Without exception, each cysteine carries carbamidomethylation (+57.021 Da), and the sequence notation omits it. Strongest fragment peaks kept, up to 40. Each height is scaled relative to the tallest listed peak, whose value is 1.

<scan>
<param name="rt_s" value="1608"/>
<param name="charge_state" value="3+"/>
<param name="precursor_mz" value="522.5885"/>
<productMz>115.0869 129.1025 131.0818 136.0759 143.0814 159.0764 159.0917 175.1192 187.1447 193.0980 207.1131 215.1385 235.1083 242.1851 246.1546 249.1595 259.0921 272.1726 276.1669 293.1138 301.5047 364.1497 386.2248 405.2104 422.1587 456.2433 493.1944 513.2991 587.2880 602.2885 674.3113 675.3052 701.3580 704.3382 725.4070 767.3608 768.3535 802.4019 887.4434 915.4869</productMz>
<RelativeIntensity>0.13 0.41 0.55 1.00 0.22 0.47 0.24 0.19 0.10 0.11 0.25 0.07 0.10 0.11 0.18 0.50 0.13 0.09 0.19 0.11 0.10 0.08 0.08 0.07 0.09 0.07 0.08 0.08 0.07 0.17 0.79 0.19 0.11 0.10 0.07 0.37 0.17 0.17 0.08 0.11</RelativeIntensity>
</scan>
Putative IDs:
1. SAAYEELKPGDETR 0.99
Modified residues: none | Calculated monoisotopic mass: 1564.7369 Da | Precursor error: +4.3 ppm | Share of listed intensity explained: 61% | Bond coverage: 8 of 13 | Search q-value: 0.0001 | Source protein: Site-2 protease family protein (OGH68_26915, A0ABY6ICJ6) | Residues: 102-115 | Observed mass: 1564.744 Da | Stretches of unproven order: S1-A2, A3-Y4, P9-D11
Marked peaks:
m/z 115.0869: internal AA-CO
m/z 131.0818: a2+
m/z 136.0759: immonium Y
m/z 143.0814: internal AA
m/z 159.0764: b2+
m/z 175.1192: y1+
m/z 207.1131: internal AY-CO
m/z 235.1083: internal AY
m/z 242.1851: internal LK
m/z 259.0921: internal EE
m/z 276.1669: y2+
m/z 293.1138: internal YE
m/z 364.1497: internal AYE
m/z 405.2104: y3+
m/z 422.1587: internal YEE
m/z 493.1944: internal AYEE
m/z 587.2880: y10++
m/z 674.3113: y6+
m/z 704.3382: y12++
m/z 802.4019: y7+
m/z 915.4869: y8+

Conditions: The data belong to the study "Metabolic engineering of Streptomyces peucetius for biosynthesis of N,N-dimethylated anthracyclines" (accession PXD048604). The sample was obtained from Streptomyces peucetius subsp. caesius. Cleaved with trypsin. MS2 spectra: HCD, acquired on Q Exactive HF.